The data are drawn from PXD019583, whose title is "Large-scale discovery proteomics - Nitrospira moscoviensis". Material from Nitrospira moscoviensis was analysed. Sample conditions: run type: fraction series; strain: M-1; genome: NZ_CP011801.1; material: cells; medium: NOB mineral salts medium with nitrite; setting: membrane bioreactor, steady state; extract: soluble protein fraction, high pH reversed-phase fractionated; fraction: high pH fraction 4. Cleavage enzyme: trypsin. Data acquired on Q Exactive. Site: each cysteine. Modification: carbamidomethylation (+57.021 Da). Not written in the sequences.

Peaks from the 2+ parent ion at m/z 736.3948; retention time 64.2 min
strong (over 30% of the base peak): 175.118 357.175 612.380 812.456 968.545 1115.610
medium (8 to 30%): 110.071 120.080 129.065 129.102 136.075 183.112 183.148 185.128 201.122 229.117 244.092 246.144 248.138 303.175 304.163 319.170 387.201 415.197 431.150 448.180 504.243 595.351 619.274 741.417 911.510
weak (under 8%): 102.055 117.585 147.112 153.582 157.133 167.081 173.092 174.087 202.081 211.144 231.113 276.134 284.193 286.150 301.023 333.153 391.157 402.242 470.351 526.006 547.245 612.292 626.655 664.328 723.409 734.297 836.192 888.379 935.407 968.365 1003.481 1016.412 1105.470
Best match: IDQFGVAEPLVQR
Match confidence: 99%
Theoretical neutral mass: 1470.7831 Da | Precursor mass error: -5.5 ppm | Bonds covered: 10 of 12 | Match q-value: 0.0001 | Species: Nitrospira moscoviensis | Neutral mass: 1470.775 Da | Order not fixed by the main ion series: I1-D2, P9-L10
Peak identities: 102.055 -> Imm-E, 120.080 -> Imm-F, 175.118 -> y1, 183.148 -> int(PL-CO), 201.122 -> a2, 211.144 -> int(PL), 229.117 -> b2, 244.092 -> int(DQ), 248.138 -> int(QF-CO), 276.134 -> int(QF), 286.150 -> y2-NH3, 303.175 -> y2, 304.163 -> int(FGV), 333.153 -> int(QFG), 357.175 -> b3, 391.157 -> int(DQF), 402.242 -> y3, 448.180 -> int(DQFG), 504.243 -> b4, 595.351 -> y5-NH3, 612.380 -> y5, 723.409 -> y6-H2O, 741.417 -> y6, 812.456 -> y7, 911.510 -> y8, 968.545 -> y9, 1115.610 -> y10